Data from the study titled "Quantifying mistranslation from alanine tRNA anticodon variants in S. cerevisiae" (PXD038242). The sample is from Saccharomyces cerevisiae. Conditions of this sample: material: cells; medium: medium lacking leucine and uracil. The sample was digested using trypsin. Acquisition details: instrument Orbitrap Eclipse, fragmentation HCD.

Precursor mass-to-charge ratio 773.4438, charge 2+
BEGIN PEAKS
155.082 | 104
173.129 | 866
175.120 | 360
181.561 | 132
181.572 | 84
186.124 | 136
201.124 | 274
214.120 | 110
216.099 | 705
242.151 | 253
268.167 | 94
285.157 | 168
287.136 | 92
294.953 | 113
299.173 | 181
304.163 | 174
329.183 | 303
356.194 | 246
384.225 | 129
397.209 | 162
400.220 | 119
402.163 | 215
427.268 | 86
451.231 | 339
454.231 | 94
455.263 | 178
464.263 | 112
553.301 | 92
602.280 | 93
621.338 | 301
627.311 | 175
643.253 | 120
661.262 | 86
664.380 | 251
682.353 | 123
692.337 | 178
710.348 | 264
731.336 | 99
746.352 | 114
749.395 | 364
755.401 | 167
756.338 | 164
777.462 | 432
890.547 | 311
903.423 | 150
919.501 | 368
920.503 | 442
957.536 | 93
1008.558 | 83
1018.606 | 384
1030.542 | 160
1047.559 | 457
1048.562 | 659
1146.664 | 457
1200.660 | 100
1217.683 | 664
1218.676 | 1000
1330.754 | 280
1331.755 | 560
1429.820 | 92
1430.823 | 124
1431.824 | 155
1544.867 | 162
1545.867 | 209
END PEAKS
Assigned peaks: 175.12 y1, 216.10 b2, 299.17 internal-NLA, 329.18 b3, 400.22 b4, 464.26 y4, 664.38 y6, 777.46 y7, 890.55 y8, 1018.61 y9, 1146.66 y10
Match: TNLAQQIISLAAFR [99%]
Modified residues: none
Molecular formula: C69H116N20O20
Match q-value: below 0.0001
Observed mass: 1544.873 Da